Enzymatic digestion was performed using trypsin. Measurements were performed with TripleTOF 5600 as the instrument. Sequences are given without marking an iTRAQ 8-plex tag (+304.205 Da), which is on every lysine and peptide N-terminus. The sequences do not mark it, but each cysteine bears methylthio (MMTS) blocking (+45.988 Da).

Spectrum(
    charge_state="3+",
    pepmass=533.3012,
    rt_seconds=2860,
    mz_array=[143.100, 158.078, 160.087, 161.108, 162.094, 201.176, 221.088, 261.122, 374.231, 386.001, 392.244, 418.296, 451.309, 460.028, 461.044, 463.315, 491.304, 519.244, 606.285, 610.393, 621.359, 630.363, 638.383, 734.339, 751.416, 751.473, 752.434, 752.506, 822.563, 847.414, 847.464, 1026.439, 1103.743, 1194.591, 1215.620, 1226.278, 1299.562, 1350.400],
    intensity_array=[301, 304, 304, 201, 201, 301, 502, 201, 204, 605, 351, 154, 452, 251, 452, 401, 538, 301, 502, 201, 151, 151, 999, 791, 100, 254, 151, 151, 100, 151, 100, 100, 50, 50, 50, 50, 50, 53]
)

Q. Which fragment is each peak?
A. y5 (519.24), y6 (606.29), y8 (734.34), y9 (847.41), b1 (392.24), b2 (491.30), b3 (638.38), b4 (751.47), a2 (463.32), a3 (610.39)

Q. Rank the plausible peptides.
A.
1. SVFILGASGETGR (99%)